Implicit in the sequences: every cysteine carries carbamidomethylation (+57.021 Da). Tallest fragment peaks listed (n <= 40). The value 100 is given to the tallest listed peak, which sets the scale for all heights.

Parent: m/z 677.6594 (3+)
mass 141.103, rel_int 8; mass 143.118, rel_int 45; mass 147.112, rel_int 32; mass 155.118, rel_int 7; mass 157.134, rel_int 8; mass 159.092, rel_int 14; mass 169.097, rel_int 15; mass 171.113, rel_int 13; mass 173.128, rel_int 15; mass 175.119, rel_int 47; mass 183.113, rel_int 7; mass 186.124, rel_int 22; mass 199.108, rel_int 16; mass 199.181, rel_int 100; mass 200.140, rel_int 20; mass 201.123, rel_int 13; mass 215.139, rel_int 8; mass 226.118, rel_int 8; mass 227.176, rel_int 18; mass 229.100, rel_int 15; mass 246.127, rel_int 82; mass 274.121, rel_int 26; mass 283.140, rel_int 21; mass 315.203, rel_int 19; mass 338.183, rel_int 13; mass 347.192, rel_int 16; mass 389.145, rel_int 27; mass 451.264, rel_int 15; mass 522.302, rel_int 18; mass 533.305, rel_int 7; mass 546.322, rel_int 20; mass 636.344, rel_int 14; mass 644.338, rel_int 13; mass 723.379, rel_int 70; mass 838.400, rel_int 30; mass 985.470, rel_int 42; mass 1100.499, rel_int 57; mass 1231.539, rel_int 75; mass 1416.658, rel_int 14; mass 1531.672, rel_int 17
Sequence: LICLDGKMN(deam)FDSNALYR
Confidence: 99%
Calculated monoisotopic mass: 2029.9601 Da
Precursor mass error: -1.9 ppm
Bonds covered: 13 of 16
Precursor neutral mass: 2029.956 Da
Stretches of unproven order: C3-L4, G6-K7
Fragment assignments: y1 175.119 | int GK 186.124 | a2 199.181 | b2 227.176 | int IC-CO 246.127 | int IC 274.121 | y2 338.183 | int CLD 389.145 | y3 451.264 | y4 522.302 | y5 636.344 | y6 723.379 | y7 838.400 | y8 985.470 | y9 1100.499 | y10 1231.539 | y12 1416.658 | y13 1531.672

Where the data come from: The analysed material came from Hyphomicrobium sp. MC8b. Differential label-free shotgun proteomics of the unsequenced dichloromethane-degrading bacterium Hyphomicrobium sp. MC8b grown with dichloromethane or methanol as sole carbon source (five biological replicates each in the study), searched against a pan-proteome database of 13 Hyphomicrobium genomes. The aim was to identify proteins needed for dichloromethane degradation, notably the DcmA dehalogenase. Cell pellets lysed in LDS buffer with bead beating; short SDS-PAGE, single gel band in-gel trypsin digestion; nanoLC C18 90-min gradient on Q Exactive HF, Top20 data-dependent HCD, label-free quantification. Sample details: strain: MC8b; material: cells; medium: mineral minimal medium; time: exponential phase; genome: PRJEB40967. Digest: trypsin. Measurements were performed with Q Exactive HF as the instrument.